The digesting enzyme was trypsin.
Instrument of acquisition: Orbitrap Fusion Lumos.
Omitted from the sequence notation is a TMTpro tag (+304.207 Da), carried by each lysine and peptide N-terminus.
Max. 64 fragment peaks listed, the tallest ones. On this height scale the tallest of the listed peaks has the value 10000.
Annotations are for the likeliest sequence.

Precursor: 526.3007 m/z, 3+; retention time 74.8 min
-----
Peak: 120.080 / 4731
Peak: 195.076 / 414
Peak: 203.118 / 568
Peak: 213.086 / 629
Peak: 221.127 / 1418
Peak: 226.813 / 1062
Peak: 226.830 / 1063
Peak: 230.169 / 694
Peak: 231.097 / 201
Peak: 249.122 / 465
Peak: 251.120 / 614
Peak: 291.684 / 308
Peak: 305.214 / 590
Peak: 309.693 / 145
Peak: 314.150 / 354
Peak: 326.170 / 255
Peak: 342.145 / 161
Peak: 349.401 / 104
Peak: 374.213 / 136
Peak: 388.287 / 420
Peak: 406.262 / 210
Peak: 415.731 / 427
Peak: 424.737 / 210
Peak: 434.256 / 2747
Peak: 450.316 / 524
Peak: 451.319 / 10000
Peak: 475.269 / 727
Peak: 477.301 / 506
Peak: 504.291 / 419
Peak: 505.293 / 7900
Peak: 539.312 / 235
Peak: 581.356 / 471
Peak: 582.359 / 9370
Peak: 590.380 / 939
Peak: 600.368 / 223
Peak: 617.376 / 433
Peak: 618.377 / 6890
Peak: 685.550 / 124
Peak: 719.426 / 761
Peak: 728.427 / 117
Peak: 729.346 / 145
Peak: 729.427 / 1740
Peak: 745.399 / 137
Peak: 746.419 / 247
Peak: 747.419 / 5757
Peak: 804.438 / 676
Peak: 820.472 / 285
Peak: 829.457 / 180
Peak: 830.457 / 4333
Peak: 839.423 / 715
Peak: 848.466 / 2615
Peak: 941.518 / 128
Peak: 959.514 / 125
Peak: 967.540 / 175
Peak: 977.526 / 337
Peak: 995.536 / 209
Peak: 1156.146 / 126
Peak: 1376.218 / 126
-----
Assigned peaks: 451.32 (y1) | 582.36 (y2) | 505.29 (b2) | 618.38 (b3) | 747.42 (b4) | 120.08 (immonium F) | 830.46 (b5-H2O) | 434.26 (b1) | 848.47 (b5) | 729.43 (y3) | 221.13 (int TF-CO) | 590.38 (a3) | 719.43 (a4) | 213.09 (int ET-H2O) | 305.21 (tag ion) | 477.30 (a2) | 249.12 (int TF) | 977.53 (b6-H2O) | 291.68 (y2++) | 820.47 (a5) | 600.37 (b3-H2O) | 406.26 (a1) | 995.54 (b6) | 231.10 (int ET) | 967.54 (a6) | 959.51 (y5)
Proposed peptide: EALETFMK
Match probability: 0.99
Elemental formula: C59[13C]14H119N11[15N]4O20S; Calculated mass: 1575.8828 Da; Precursor mass error: -1.6 ppm; Bonds covered: 7 of 7; Measured neutral mass: 1575.880 Da